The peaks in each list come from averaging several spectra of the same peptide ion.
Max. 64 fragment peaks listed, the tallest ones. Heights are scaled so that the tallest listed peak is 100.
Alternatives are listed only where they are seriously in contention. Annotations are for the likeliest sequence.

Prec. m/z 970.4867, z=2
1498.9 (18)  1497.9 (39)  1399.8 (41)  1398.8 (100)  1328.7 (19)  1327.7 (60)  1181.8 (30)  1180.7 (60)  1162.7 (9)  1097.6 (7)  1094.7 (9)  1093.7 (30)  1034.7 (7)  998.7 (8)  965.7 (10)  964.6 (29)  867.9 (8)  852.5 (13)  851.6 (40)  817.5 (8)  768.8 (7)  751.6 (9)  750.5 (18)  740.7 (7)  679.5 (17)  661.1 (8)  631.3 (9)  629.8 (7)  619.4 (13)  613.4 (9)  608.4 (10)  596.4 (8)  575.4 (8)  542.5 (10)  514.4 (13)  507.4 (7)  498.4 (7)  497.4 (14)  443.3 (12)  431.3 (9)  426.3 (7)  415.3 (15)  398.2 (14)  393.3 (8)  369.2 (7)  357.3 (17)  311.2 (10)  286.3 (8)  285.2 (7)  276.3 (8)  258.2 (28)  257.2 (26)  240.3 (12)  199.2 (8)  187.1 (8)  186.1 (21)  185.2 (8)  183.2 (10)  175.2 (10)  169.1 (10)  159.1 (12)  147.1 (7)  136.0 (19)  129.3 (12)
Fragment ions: 175.2: y1 +R, 393.3: y3 +AF, 507.4: y4 +N, 608.4: y5 +T, 679.5: y6 +A, 750.5: y7 +A, 851.6: y8 +T, 964.6: y9 +I, 1093.7: y10 +E, 1180.7: y11 +S, 1327.7: y12 +F, 1398.8: y13 +A, 1497.9: y14 +V, 186.1: b2 +GQ, 257.2: b3 +A, 443.3: b4 +W, 542.5: b5 +V, 613.4: b6 +A, 740.7: y14-H2O++, 169.1: b2-NH3, 240.3: b3-NH3, 426.3: b4-NH3, 596.4: b6-NH3, 415.3: a4, 514.4: a5, 1162.7: y11-H2O or a11, 159.1: W immonium, 751.6: y7 iso1, 852.5: y8 iso1, 965.7: y9 iso1, 1094.7: y10 iso1, 1181.8: y11 iso1, 1328.7: y12 iso1, 1399.8: y13 iso1, 1498.9: y14 iso1
Candidate peptides:
1. GQAWVAFSEITAATNAFR (0.99)
Calculated monoisotopic mass: 1938.9588 Da | Cleavages seen: 15 of 17

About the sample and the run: Species of origin: Zea mays. For these spectra the fragmentation method was HCD. MS2 resolution: low (0.5 m/z tolerance).